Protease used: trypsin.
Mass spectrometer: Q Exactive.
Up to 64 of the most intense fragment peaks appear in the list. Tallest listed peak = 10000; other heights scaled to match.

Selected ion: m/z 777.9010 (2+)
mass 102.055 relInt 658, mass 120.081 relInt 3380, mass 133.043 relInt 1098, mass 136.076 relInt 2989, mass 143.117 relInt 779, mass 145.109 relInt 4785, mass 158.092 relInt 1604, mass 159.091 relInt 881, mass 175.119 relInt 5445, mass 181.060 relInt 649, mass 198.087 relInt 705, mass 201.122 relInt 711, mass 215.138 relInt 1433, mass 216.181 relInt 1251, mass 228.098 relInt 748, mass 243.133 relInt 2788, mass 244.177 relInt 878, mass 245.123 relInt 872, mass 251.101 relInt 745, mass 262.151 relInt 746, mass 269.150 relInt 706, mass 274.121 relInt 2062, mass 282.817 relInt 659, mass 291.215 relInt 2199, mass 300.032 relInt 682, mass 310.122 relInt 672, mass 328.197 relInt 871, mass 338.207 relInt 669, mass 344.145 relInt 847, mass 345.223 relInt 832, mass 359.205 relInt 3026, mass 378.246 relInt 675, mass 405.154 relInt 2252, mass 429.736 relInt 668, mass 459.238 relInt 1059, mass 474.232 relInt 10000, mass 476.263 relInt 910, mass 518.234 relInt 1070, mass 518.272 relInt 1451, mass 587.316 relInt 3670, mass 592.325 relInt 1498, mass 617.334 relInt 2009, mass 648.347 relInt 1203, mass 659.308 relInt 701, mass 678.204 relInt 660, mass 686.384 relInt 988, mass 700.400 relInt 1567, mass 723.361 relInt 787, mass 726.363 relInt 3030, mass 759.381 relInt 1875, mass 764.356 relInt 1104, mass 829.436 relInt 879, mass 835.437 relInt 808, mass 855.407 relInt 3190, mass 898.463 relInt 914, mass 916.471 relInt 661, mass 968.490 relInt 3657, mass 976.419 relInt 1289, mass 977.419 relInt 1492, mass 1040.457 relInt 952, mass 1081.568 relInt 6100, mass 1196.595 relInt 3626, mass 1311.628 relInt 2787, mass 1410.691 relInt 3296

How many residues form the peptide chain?
12 amino acid residues.

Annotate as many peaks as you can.
175.119: y1 +R, 345.223: y3 +GI, 476.263: y4 +M, 726.363: y6 +SY, 855.407: y7 +E, 968.490: y8 +L, 1081.568: y9 +L, 1196.595: y10 +D, 1311.628: y11 +D, 244.177: b1 +[iTRAQ4plex]-V, 359.205: b2 +D, 474.232: b3 +D, 587.316: b4 +L, 700.400: b5 +L, 829.436: b6 +E, 916.471: b7 +S, 158.092: y1-NH3, 328.197: y3-NH3, 459.238: y4-NH3, 898.463: b7-H2O, 216.181: a1, 215.138: LE-CO internal, 243.133: LE internal, 251.101: SY internal, 344.145: DDL internal, 102.055: immonium E, 136.076: immonium Y, 145.109: tag ion

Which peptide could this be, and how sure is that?
1. [iTRAQ4plex]-VDDLLESYMGIR (near certain, 99%)

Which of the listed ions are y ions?
y1, y3, y4, y6, y7, y8, y9, y10 and y11.